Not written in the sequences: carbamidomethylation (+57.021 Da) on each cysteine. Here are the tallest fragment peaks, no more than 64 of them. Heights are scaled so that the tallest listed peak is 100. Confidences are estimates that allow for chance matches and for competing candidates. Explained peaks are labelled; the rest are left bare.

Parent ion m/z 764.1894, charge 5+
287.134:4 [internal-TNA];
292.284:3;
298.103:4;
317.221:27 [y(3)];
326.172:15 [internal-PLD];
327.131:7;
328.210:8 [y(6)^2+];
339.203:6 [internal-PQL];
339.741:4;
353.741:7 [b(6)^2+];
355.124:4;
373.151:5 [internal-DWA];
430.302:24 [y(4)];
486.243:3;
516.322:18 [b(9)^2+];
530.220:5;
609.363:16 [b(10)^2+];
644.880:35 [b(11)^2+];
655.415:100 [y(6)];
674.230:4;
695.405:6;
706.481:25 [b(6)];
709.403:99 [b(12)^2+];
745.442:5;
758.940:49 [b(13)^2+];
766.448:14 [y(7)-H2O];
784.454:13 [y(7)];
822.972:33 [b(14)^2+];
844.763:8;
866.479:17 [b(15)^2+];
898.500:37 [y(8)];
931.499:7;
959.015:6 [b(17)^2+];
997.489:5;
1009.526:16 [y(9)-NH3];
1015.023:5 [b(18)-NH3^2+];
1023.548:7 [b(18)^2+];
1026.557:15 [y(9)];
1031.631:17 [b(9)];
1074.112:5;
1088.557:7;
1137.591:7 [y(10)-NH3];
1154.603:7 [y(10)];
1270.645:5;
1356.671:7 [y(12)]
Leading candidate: KRKPPVPLDWAEVQSQGEETNASDQQNEPQLGLK
Confidence: almost certain, 99%
Other contenders: none
Mods: none
Calculated mass: 3815.9078 Da
Explained intensity: 89%
Bond coverage: 18 of 33
Protein match: SUMO-activating enzyme subunit 2 (UBA2, Q9UBT2)
Residues: 275-308
Observed mass: 3815.911 Da
Stretches of unproven order: K1-V6, P7-D9, Q16-G17, E19-A22, S23-D24, P29-Q30, G32-K34

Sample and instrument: The sample comes from Homo sapiens. The peptides come from proteins digested with trypsin. The data were collected using HCD fragmentation.